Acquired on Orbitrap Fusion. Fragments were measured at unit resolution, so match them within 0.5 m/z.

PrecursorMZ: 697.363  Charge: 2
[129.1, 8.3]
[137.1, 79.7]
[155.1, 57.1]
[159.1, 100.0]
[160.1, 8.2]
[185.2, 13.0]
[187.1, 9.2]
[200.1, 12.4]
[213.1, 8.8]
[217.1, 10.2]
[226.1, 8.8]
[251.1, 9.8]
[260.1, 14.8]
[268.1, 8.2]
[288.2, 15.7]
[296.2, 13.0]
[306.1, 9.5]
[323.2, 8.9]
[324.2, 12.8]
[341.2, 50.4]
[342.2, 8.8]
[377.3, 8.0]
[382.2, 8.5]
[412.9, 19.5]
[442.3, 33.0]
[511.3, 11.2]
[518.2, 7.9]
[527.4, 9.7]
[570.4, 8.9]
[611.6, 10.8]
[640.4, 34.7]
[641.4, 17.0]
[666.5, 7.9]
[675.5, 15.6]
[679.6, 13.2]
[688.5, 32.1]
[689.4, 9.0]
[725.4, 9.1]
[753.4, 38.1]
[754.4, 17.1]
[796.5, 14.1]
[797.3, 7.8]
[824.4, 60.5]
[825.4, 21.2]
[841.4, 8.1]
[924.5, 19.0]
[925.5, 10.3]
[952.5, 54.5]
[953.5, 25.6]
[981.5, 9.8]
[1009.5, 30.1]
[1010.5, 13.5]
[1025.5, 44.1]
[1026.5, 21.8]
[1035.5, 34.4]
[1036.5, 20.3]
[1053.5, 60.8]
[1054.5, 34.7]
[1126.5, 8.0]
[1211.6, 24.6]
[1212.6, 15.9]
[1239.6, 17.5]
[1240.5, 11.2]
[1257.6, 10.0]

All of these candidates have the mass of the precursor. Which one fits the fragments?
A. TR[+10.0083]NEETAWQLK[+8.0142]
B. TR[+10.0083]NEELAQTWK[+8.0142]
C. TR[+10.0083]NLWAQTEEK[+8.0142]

TR[+10.0083]NEELAQTWK[+8.0142], choice B.

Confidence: 99%
What each peak is: y1-H2O (137.1) | y1 (155.1) | immonium W (159.1) | b2-NH3 (251.1) | b2 (268.1) | y2-H2O (323.2) | y2-NH3 (324.2) | y2 (341.2) | b3 (382.2) | b7++ (412.9) | y3 (442.3) | b4 (511.3) | b9-H2O++ (518.2) | b9++ (527.4) | y4 (570.4) | b5 (640.4) | y5 (641.4) | prec-H2O++ (688.5) | a6 (725.4) | b6 (753.4) | a7 (796.5) | b7 (824.4) | b7 isotope (825.4) | a8 (924.5) | b8 (952.5) | b8 isotope (953.5) | b9-H2O (1035.5) | b9 (1053.5) | b9 isotope (1054.5) | y9 (1126.5) | a10 (1211.6) | b10 (1239.6) | b10 isotope (1240.5)